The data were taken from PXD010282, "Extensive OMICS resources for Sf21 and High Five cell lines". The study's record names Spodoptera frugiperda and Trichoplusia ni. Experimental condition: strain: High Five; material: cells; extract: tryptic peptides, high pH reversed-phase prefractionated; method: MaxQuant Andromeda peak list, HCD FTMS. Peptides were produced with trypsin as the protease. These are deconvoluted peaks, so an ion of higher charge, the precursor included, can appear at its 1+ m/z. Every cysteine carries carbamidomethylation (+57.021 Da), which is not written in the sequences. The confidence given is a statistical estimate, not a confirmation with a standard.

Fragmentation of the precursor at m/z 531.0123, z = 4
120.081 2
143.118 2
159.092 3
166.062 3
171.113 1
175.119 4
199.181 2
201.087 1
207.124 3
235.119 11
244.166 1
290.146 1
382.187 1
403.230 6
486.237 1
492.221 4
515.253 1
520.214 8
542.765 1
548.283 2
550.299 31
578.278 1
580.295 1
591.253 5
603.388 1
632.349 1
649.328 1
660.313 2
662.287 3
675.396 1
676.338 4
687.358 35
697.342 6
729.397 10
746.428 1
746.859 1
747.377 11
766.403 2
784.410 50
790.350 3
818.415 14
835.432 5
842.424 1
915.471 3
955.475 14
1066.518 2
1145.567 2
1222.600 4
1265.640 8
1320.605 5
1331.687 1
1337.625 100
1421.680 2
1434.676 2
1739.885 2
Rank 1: (pyro)-QAAEHAAQYLRDPHFLDR, probability 98%
Chemical formula: C94H137N29O28
Monoisotopic mass: 2120.0188 Da
Precursor mass error: +0.6 ppm
Intensity explained: 72%
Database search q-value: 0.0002
Precursor neutral mass: 2120.020 Da
Order taken from the database: Q1-E4, Y9-R11
Assignments:
175.12: y(1)
290.15: y(2)
403.23: y(3)
550.30: y(4)
687.36: y(5)
784.41: y(6)
1331.69: y(10)
580.30: y(14)^3+
520.21: b(5)
591.25: b(6)
662.29: b(7)
790.35: b(8)
1222.60: b(11)
1337.63: b(12)
1434.68: b(13)
766.40: y(6)-18
1320.61: b(12)-17
660.31: b(12)-18^2+
492.22: a(5)
201.09: internal AE
207.12: internal PH-28
235.12: internal PH
382.19: internal PHF
548.28: internal YLRD
120.08: imm F